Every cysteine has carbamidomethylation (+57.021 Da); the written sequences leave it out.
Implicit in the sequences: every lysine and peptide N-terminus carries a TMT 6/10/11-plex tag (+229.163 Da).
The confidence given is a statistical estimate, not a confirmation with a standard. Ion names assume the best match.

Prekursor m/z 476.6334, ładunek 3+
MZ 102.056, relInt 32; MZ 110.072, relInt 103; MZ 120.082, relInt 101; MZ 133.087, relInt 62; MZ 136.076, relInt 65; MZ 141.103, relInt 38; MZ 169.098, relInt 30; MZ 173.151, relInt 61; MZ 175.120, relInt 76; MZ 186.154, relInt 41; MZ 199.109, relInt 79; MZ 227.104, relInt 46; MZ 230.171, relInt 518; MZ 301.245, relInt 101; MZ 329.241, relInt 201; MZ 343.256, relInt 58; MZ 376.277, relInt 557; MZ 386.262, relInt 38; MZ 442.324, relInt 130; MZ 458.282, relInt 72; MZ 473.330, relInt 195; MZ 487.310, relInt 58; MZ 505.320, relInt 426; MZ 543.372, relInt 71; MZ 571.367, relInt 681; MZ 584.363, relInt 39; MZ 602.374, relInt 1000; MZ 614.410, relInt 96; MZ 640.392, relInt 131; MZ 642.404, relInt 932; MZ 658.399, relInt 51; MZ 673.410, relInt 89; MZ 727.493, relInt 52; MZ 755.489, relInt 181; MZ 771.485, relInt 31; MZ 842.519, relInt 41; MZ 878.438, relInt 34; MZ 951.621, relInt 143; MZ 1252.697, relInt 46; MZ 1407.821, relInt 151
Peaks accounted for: y3 602.374; b4 642.404; b3 571.367; y1 376.277; tag ion 230.171; y2 505.320; b1 329.241; b5 755.489; b2 442.324; a1 301.245; a4 614.410; y4 673.410; int PE-CO 199.109; a3 543.372; y2-H2O 487.310; a5 727.493; int PE 227.104; y3-H2O 584.363; int AP-CO 141.103; E immonium 102.056; int AP 169.098
Shortlist:
1. VLEAIAPEK: 99%
Mods: only the fixed ones; Elemental formula: C60[13C]8H116N12[15N]2O18; Monoisotopic mass: 1426.8801 Da; Bonds covered: 8 of 8; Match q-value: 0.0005; Source protein: Bifunctional protein FolD (folD, Q0KBW5); Species: Cupriavidus necator; Observed mass: 1426.878 Da

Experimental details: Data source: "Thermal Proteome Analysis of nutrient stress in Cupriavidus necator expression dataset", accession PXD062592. The sample analysed here came from Cupriavidus necator H16. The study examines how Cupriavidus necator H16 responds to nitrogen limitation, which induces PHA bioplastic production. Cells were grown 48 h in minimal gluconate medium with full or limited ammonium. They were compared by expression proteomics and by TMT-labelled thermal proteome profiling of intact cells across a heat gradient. Recorded for this sample: strain: H16; material: cells. Proteins were cut into peptides with trypsin. Measured on Q Exactive. Charge deconvolution was applied to those fragments whose charge was readable.